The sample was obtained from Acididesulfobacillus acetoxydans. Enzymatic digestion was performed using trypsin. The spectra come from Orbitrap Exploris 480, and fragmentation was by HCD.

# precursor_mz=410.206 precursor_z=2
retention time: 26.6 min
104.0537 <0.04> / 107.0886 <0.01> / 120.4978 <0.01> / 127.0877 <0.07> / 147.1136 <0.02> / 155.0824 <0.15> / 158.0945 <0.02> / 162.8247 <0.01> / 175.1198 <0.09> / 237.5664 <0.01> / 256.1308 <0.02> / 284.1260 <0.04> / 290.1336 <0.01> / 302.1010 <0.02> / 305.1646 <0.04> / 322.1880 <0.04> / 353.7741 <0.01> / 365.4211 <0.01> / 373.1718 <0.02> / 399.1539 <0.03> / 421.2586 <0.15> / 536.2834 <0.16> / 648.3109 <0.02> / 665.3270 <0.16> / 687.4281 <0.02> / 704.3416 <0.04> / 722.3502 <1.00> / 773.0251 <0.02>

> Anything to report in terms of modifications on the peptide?
No, none.

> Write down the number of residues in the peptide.
Residues: 7.

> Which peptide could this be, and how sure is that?
  PGEDVFR	very strong, 99%

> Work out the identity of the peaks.
| m/z | ion |
|---|---|
| 127.09 | a2 |
| 155.08 | b2 |
| 158.09 | y1-NH3 |
| 175.12 | y1 |
| 256.13 | a3 |
| 284.13 | b3 |
| 302.10 | internal-GED |
| 305.16 | y2-NH3 |
| 322.19 | y2 |
| 399.15 | b4 |
| 421.26 | y3 |
| 536.28 | y4 |
| 648.31 | y5-NH3 |
| 665.33 | y5 |
| 704.34 | y6-H2O |
| 722.35 | y6 |

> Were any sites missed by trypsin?
Zero.

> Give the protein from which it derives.
Thioredoxin reductase (DEACI_2540, A0A8S0X5R1), residues 118 to 124.

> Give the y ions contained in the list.
y1, y2, y3, y4, y5 and y6.